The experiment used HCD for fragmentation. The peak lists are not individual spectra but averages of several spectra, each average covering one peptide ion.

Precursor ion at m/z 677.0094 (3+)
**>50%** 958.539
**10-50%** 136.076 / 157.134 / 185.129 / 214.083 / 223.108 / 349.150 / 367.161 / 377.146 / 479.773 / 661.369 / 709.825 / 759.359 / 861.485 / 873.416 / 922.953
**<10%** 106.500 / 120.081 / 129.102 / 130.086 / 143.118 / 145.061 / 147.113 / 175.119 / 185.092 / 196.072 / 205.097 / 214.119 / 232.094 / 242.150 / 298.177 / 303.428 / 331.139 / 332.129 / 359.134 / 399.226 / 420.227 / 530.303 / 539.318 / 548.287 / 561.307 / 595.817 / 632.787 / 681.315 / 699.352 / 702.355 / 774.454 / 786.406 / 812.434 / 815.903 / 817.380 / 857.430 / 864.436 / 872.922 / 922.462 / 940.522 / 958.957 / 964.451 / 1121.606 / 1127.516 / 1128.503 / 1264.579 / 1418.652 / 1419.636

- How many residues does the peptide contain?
  The peptide has 18 residues.

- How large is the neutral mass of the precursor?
  2028.006 Da, the result of (m/z minus 1.00728) times 3.

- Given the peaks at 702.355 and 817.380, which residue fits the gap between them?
  A difference of 115.025 is observed; it matches aspartate (D), residue mass 115.027.

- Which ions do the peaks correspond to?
    175.119 y1
  530.303 y4
  702.355 y6
  817.380 y7
  964.451 y8
  1127.516 y9
  1264.579 y10
  632.787 y10++
  681.315 y11++
  1418.652 y12
  709.825 y12++
  759.359 y13++
  815.903 y14++
  873.416 y15++
  922.953 y16++
  185.129 b2
  399.226 b4
  157.134 a2
  120.081 immonium F
  136.076 immonium Y
  1128.503 y9 M+1
  1419.636 y12 M+1

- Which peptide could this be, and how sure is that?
  LAVN[Deamidated]LVGPHYFDGDNQLR (confidence 0.99)